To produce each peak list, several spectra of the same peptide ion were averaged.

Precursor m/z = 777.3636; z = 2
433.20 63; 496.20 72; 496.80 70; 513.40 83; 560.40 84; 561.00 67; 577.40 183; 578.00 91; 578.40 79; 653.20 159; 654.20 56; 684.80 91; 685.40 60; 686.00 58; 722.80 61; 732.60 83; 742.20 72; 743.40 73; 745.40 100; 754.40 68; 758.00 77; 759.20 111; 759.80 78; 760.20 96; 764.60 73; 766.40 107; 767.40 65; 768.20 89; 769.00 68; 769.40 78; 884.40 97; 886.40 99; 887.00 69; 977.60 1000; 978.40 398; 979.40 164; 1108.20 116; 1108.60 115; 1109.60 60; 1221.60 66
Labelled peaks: y4+ (433.20), y6+ (653.20), y7+ (766.40), y9+ (977.60), y10+ (1108.60), y11+ (1221.60), y12++ (684.80), b5+ (577.40), b5-NH3+ (560.40), b8-NH3+ (884.40), parent-H2O++ (768.20), y6+ M+1 (654.20), y7+ M+1 (767.40), y9+ M+1 (978.40), y10+ M+1 (1109.60)
Best candidate: GQM[Oxidation]LMPNIGYGSNR
Est. probability: 0.95
Molecular formula: C64H104N20O21S2
Intensity explained: 56%
Cleavages seen: 7 of 13

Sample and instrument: The sample was prepared from Danio rerio. The method of fragmentation was CID. Fragment tolerance: 0.5 m/z.